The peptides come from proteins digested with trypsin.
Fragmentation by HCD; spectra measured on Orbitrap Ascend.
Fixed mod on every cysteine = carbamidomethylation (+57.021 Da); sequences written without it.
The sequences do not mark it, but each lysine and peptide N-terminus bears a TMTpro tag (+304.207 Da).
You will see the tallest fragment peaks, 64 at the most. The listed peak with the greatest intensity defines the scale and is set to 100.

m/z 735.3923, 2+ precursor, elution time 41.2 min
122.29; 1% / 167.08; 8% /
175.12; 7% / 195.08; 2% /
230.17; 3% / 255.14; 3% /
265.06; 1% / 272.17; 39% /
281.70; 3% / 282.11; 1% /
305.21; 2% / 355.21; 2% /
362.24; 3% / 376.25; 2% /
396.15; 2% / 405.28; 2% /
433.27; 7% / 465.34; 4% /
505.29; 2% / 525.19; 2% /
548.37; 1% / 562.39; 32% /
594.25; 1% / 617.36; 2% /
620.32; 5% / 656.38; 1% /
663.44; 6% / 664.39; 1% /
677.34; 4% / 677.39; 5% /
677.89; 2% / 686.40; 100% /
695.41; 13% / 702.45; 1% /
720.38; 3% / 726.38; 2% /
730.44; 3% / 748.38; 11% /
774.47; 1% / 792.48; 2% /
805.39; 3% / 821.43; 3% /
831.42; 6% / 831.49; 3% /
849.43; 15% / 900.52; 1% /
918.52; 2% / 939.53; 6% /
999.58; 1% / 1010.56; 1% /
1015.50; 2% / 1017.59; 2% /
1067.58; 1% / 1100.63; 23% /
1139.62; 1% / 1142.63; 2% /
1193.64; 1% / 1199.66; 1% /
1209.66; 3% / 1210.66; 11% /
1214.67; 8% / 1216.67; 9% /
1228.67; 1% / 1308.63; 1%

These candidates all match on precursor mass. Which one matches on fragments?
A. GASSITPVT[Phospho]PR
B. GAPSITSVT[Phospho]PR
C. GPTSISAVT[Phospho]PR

Option B.

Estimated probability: 0.90
Assigned peaks:
- 175.12: y1
- 272.17: y2
- 362.24: b1
- 433.27: b2
- 617.36: b4
- 730.44: b5
- 831.49: b6
- 918.52: b7
- 1017.59: b8
- 255.14: y2-NH3
- 355.21: y3-H3PO4
- 939.53: y9-H3PO4
- 1010.56: y10-H3PO4
- 900.52: b7-H2O
- 999.58: b8-H2O
- 1100.63: b9-H3PO4
- 405.28: a2
- 702.45: a5
- 686.40: parent-H3PO4++
- 726.38: parent-H2O++
- 305.21: tag ion